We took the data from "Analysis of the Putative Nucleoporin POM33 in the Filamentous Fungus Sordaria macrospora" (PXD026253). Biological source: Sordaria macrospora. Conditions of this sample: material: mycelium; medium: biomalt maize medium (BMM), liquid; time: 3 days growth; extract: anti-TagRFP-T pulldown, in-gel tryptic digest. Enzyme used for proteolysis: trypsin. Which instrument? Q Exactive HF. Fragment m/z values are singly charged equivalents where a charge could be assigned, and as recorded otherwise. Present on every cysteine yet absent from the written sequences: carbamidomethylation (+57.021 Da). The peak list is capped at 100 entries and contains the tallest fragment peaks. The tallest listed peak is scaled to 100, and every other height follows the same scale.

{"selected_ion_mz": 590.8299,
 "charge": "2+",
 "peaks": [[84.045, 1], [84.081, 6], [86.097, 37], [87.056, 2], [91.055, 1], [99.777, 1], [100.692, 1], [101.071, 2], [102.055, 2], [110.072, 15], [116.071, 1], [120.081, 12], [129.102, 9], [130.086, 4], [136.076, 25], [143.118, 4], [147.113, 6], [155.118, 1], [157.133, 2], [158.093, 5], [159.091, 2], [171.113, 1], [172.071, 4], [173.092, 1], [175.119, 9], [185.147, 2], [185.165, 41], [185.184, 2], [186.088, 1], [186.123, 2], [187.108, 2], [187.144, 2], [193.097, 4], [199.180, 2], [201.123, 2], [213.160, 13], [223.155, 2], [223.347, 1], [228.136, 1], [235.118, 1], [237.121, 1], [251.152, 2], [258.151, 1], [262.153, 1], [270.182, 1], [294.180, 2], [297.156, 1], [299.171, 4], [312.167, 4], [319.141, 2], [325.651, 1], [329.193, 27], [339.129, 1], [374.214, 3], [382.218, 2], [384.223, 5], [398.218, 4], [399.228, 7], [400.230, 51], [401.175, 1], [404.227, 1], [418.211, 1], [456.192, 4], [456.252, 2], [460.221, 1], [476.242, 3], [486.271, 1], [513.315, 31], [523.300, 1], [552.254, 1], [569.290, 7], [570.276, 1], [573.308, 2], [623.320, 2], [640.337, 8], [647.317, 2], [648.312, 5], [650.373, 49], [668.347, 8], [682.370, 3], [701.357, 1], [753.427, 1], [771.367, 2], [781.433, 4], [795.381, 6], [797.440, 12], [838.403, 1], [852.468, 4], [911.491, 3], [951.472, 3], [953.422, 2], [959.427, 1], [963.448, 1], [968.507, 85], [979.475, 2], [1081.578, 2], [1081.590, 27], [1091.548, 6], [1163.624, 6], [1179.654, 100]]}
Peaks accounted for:
175.119 → y1
329.193 → y3
400.230 → y4
513.315 → y5
650.373 → y6
797.440 → y7
399.228 → y7²⁺
911.491 → y8
456.252 → y8²⁺
968.507 → y9
1081.590 → y10
213.160 → b2
270.182 → b3
384.223 → b4
668.347 → b6
781.433 → b7
852.468 → b8
158.093 → y1-NH3
312.167 → y3-NH3
951.472 → y9-NH3
476.242 → y9-NH3²⁺
382.218 → b7-H2O²⁺
185.165 → a2
143.118 → int(IG-CO)
171.113 → int(IG)
172.071 → int(GN)
223.155 → int(HI-CO)
251.152 → int(HI)
319.141 → int(GNF)
398.218 → int(FHI)
86.097 → L/I immonium
87.056 → N immonium
110.072 → H immonium
120.081 → F immonium
Candidates, best first:
* VIGNFHIAPGR (very likely, 90%)
Modified residues: none; Chemical formula: C54H85N17O13; Calculated monoisotopic mass: 1179.6513 Da; Cleavages seen: 9 of 10; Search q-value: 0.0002; Protein match: Endoplasmic reticulum-Golgi intermediate compartment protein (SMACR_04901, A0A8S8ZLH8); Protein's organism: Sordaria macrospora; Stretches of unproven order: P9-G10